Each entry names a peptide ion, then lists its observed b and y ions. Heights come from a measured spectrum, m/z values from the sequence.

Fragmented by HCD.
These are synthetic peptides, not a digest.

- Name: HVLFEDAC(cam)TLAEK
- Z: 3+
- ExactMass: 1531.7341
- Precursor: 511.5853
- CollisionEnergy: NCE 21
m/z,I,label
741.357,100,b6
721.355,90,y6
561.324,75,y5
497.287,41,b4
626.330,36,b5
812.394,36,b7
361.181,33,y6²⁺
406.701,26,b7²⁺
347.193,26,y3
792.392,21,y7
460.277,20,y4
350.219,19,b3
396.700,15,y7²⁺
907.419,15,y8
371.182,12,b6²⁺
147.113,12,y1
276.155,9,y2
237.135,8,b2
313.668,8,b5²⁺
454.213,7,y8²⁺
281.166,4,y5²⁺
537.240,4,b9²⁺
486.716,3,b8²⁺
1073.472,3,b9
$$$$

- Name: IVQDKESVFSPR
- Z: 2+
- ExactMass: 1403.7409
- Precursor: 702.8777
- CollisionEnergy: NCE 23
m/z,I,label
596.801,100,y10²⁺
646.336,43,y11²⁺
821.415,34,y7
692.373,25,y6
213.160,20,b2
359.204,20,y3
1064.537,18,y9
456.245,18,b4
341.218,17,b3
1192.596,17,y10
506.272,16,y4
949.510,14,y8
272.172,14,y2
713.383,13,b6
584.340,9,b5
605.341,7,y5
475.259,6,y8²⁺
899.483,4,b8
532.772,4,y9²⁺
175.119,2,y1
$$$$

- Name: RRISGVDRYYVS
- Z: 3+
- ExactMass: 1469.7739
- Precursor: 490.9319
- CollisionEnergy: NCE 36
m/z,I,label
392.725,100,b7²⁺
106.050,46,y1
157.108,27,b2²⁺
687.346,24,y5
633.839,24,b10²⁺
205.118,20,y2
802.373,14,y6
335.211,11,b6²⁺
1045.495,11,y9
470.775,9,b8²⁺
958.463,9,y8
1158.579,8,y10
257.166,7,b4²⁺
784.442,7,b7
285.677,6,b5²⁺
901.441,6,y7
313.210,5,b2
683.373,4,b11²⁺
552.307,3,b9²⁺
657.844,3,y11²⁺
$$$$